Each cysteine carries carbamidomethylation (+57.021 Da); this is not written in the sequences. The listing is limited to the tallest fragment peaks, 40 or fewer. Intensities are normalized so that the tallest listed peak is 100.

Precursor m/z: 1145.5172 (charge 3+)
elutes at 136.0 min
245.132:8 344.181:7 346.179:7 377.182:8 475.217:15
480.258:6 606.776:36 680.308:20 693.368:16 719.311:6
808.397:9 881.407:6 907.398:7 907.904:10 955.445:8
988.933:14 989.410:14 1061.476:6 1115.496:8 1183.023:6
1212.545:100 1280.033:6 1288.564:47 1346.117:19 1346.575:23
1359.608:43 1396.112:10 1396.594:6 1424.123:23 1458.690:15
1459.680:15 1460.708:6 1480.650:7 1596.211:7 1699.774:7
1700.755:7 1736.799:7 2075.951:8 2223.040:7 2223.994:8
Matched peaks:
  245.132 b2
  344.181 TEL internal
  346.179 b3
  377.182 YVN internal
  475.217 b4
  480.258 y4
  606.776 y10(2+)
  680.308 y11(2+)
  693.368 y6
  808.397 y7
  1115.496 y9
  1212.545 y10
  1280.033 y21-NH3(2+)
  1288.564 y21(2+)
  1359.608 y11
  1424.123 y24(2+)
  1458.690 y12
  1480.650 y25(2+)
  1699.774 b15
  2075.951 b18
ID: IMTELGVDPDQDTYVNYVFPCFDNVASFR with a sodium ion in place of a proton (+21.982 Da) (unlocalised) 90%
Protein: Leucine-rich PPR motif-containing protein, mitochondrial (Lrpprc, G3GV47)

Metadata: The sample under study is from Cricetulus griseus. Conditions of this sample: strain: CHO-K1 (monoclonal antibody producing); material: cells; medium: SFM-II; treatment: 37 °C (no shift). The digestion used trypsin. Instrument used: Orbitrap Eclipse. Fragmentation used: HCD.